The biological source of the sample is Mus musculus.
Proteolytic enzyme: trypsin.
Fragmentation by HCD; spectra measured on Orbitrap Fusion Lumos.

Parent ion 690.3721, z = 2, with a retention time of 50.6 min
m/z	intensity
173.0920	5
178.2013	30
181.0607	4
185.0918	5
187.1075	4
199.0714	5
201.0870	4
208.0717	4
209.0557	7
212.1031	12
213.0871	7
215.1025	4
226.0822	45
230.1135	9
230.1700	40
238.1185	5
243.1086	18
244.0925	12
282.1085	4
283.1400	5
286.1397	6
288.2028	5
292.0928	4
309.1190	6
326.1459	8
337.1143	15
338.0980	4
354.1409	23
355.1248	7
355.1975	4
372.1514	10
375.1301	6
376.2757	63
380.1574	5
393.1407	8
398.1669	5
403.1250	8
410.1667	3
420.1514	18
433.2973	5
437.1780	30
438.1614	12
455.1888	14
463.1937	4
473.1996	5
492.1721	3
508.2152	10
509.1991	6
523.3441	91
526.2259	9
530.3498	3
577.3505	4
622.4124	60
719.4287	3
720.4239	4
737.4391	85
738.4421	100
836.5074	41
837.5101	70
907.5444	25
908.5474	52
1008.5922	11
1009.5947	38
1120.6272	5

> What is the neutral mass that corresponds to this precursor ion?
1378.730 Da; that is (m/z − 1.00728) times 2.

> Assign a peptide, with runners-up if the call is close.
#1 ENQTAVDVFK(tmt), very strong, 99%

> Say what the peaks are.
  376.2757 y1
  523.3441 y2
  622.4124 y3
  737.4391 y4
  836.5074 y5
  907.5444 y6
  1008.5922 y7
  244.0925 b2
  372.1514 b3
  473.1996 b4
  719.4287 y4-18
  226.0822 b2-18
  354.1409 b3-18
  355.1248 b3-17
  455.1888 b4-18
  526.2259 b5-18
  173.0920 int TA
  187.1075 int VD-28
  212.1031 int QT-18
  215.1025 int VD
  230.1135 int QT
  243.1086 int NQ
  286.1397 int AVD
  230.1700 intact tag

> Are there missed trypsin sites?
No, none.

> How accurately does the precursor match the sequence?
Using the theoretical m/z of 690.3720, one obtains an error of +0.1 ppm.

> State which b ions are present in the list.
b2, b3 and b4.